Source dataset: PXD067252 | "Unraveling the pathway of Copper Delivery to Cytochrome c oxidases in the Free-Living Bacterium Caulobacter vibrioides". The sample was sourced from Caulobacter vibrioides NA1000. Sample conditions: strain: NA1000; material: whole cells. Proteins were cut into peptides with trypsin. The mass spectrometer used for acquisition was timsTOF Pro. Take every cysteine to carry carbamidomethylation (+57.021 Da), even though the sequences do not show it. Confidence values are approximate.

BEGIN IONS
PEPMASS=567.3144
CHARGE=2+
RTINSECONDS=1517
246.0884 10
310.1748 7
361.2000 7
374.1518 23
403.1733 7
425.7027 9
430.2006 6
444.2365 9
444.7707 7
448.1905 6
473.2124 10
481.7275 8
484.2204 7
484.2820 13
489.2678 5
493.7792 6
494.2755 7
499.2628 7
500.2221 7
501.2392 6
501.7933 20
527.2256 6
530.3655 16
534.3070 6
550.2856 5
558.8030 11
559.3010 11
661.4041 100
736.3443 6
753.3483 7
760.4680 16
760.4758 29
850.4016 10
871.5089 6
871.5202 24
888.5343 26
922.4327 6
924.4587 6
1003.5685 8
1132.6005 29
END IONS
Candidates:
* MNQVMAALKK (very high)
Chemical formula: C48H88N14O13S2
Mass error: +4.0 ppm
Intensity explained: 52%
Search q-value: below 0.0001
Assigned peaks:
mz,ion
246.0884,b2
374.1518,b3
444.7707,y8 2+
473.2124,b4
501.7933,y9 2+
530.3655,y5
558.8030,parent-NH3 2+
559.3010,parent-NH3 2+ M+1
661.4041,y6
760.4758,y7
871.5089,y8-NH3
888.5343,y8